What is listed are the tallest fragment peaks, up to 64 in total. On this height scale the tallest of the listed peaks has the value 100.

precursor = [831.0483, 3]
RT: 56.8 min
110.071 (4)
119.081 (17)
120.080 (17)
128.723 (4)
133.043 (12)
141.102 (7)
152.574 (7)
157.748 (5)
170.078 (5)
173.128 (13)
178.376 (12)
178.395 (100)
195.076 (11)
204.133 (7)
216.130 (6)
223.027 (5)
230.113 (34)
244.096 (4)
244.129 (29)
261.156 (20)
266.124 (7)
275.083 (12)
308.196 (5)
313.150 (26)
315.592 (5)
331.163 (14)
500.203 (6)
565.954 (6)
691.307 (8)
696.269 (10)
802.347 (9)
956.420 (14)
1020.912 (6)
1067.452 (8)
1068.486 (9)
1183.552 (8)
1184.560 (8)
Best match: TQTVC(cam)NFTDGALVQHQEWDGK(cam)
How sure: doubtful, 20%
Lower-ranked matches: TQTVC(cam)NFTDGALVQHQE(cam)WDGK (doubtful, 5%); TQTVC(cam)NFTDGALVQHQEWD(cam)GK (doubtful, 5%)
The peaks do not settle the modification site.
Peak labels (top candidate): H immonium = 110.071; F immonium = 120.080; C(cam) immonium = 133.043; y1 = 204.133; b2 = 230.113; y2-NH3 = 244.129; y2 = 261.156; internal QH = 266.124; internal C(cam)N = 275.083; b3-H2O = 313.150; b3 = 331.163; y5 = 691.307; y6-NH3 = 802.347; y7 = 956.420; b9 = 1067.452; y9 = 1183.552; y9 iso1 = 1184.560

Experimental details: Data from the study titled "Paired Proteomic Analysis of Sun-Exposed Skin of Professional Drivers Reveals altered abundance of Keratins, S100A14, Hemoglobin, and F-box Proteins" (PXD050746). Organism: Homo sapiens. Experimental condition: material: facial skin (microdermabrasion sample). Proteins were cut into peptides with trypsin. Fragmentation by HCD; spectra measured on Orbitrap Fusion Lumos.